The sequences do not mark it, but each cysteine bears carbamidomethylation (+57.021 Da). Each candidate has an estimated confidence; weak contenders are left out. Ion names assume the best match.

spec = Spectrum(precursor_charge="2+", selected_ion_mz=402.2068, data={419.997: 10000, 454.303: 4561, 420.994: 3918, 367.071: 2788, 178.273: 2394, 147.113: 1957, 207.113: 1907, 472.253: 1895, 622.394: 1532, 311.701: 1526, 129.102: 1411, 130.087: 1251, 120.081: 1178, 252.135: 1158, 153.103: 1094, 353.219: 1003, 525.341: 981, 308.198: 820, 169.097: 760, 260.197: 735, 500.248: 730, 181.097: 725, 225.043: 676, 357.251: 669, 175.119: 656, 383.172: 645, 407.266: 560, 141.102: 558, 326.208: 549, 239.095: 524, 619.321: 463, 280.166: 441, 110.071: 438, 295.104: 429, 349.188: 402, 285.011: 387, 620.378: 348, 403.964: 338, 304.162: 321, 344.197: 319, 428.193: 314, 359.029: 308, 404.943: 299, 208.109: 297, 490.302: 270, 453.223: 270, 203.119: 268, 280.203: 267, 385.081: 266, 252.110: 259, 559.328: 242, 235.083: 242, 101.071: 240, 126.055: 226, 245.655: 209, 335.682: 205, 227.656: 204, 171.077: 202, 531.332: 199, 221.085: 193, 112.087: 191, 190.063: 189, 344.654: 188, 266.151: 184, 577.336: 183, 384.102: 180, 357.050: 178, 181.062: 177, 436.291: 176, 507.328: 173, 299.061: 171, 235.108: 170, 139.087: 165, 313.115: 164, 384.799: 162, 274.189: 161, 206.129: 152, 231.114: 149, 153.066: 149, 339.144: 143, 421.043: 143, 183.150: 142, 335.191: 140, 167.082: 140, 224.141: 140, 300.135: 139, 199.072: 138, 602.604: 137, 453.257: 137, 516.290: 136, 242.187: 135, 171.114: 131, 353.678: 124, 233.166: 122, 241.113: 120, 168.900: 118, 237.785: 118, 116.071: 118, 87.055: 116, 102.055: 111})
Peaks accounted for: 147.113 -> y1 +K, 357.251 -> y3 +LP, 454.303 -> y4 +P, 227.656 -> y4^2, 525.341 -> y5 +A, 622.394 -> y6 +P, 311.701 -> y6^2, 129.102 -> y1-H2O, 130.087 -> y1-NH3, 436.291 -> y4-H2O, 181.097 -> b2-H3PO4, 252.135 -> b3-H3PO4, 349.188 -> b4-H3PO4, 559.328 -> b6-H3PO4, 353.219 -> precursor-H3PO4^2, 266.151 -> internal PAP, 308.198 -> internal PLP
Peptide candidates:
* T(+79.97)PAPLPK, 0.70
* anything else, 0.30

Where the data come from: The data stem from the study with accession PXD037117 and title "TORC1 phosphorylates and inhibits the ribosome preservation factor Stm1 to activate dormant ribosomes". The study's record names Saccharomyces cerevisiae and Homo sapiens. Recorded for this sample: extract: phosphopeptides (Fe(III)-IMAC enrichment). Analysis was carried out on Orbitrap Fusion Lumos.